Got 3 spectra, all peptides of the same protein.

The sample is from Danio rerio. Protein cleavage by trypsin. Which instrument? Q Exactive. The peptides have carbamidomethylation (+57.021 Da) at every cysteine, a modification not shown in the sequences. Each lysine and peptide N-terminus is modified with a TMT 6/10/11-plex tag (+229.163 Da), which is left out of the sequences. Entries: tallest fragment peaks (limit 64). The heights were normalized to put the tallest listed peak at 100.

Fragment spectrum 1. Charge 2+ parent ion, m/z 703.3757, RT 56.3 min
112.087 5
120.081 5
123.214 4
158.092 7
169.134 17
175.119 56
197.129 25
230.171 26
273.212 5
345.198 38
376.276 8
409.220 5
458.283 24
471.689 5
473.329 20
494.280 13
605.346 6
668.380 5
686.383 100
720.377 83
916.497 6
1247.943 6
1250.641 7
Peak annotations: 175.119 = y1; 686.383 = y6; 345.198 = b1; 458.283 = b2; 605.346 = b3; 720.377 = b4; 916.497 = b6; 158.092 = y1-NH3; 169.134 = internal PV-CO; 197.129 = internal PV; 112.087 = imm(R-NH3); 120.081 = imm(F); 230.171 = tag ion
Best candidate: DLFDPVISDR
Estimated confidence: firm

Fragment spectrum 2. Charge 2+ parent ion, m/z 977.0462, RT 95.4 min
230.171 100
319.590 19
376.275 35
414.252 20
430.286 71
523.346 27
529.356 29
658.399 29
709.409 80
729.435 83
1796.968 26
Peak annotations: 376.275 = y1; 523.346 = y2; 709.409 = y4; 430.286 = b2; 529.356 = b3; 658.399 = b4; 729.435 = b5; 230.171 = tag ion
Best candidate: LSVEALSSLDGEFK
Estimated confidence: firm

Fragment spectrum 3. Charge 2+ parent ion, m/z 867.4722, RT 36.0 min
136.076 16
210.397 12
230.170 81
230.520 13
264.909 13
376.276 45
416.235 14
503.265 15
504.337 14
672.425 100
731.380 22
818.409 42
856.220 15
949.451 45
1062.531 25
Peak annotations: 376.276 = y1; 504.337 = y2; 672.425 = y4; 416.235 = b2; 503.265 = b3; 731.380 = b5; 818.409 = b6; 949.451 = b7; 1062.531 = b8; 230.170 = tag ion
Best candidate: GESIDSMIPAQK
Estimated confidence: firm

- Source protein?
  creatine kinase (ckma, A2BHA3).

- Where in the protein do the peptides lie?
  DLFDPVISDR (87-96), LSVEALSSLDGEFK (157-170), GESIDSMIPAQK (370-381).

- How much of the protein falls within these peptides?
  36 of its 381 residues (9%).